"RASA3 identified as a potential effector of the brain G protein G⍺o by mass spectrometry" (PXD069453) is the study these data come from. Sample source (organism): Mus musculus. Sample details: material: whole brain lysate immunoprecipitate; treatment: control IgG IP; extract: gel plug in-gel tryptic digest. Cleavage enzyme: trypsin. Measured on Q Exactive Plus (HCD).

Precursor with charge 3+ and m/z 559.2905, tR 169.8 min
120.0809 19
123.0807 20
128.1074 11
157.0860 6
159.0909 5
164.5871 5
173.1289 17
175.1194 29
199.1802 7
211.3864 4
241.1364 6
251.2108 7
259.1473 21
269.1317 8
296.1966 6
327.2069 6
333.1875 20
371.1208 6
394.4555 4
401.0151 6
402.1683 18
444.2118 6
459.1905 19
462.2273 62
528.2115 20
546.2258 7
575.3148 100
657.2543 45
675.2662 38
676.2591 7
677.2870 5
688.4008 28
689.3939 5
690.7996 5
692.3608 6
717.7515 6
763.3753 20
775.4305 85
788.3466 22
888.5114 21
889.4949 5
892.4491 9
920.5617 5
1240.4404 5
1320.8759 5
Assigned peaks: 175.1194 y_1; 333.1875 y_3; 462.2273 y_4; 575.3148 y_5; 688.4008 y_6; 775.4305 y_7; 888.5114 y_8; 402.1683 b_3; 459.1905 b_4; 546.2258 b_5; 675.2662 b_6; 788.3466 b_7; 269.1317 b_2-H2O; 528.2115 b_5-H2O; 657.2543 b_6-H2O; 128.1074 a_1; 259.1473 a_2
Best hit: (ac)-LMDGSEILSLLESAR
Match probability: 0.90
Next best: nothing close
Chemical formula: C71H122N18O26S
Cleavages seen: 11 of 14
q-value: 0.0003
Protein match: Band 4.1-like protein 3 (Epb41l3, Q9WV92)
Protein's organism: Mus musculus
Observed mass: 1674.850 Da
Residues the ladder does not order: L1-D3, S13-A14